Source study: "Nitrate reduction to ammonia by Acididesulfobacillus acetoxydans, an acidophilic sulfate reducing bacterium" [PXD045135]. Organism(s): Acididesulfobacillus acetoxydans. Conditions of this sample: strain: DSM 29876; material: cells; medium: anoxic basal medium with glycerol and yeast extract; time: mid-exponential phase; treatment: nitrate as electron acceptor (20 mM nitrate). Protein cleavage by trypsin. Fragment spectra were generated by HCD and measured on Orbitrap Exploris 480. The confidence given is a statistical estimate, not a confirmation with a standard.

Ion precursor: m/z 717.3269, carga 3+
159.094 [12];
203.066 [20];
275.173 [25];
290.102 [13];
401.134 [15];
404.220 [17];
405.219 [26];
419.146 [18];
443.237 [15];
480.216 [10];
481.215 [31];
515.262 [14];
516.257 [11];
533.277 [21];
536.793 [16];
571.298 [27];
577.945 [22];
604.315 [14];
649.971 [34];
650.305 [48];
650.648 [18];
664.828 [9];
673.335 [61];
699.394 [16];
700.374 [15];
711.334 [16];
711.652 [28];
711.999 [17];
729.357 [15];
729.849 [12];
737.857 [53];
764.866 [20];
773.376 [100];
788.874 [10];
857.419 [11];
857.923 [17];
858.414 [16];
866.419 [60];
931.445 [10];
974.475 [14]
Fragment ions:
536.793 y10(2+)
673.335 y13(2+) +GSE
737.857 y14(2+) +E
773.376 y15(2+) +A
866.419 y16(2+) +W
649.971 y18(3+) +SE
203.066 b2 +SD
290.102 b3 +S
419.146 b4 +E
664.828 y13-17(2+)
729.357 y14-17(2+)
764.866 y15-17(2+)
857.419 y16-18(2+)
401.134 b4-18
711.334 p-18(3+)
711.652 p-17(3+)
159.094 immonium W
650.305 y18(3+) 13C
857.923 y16-18(2+) 13C
Peptide: SDSEWAEGSEGGRVEEGRGR (highly likely)
Intensity explained: 61% | Protein: glycerol-3-phosphate dehydrogenase (DEACI_1301, A0A8S0W2E3) | Position in protein: 315-334 | Precursor neutral mass: 2148.959 Da | Order taken from the database: S1-D2, G8-E10, G11-R20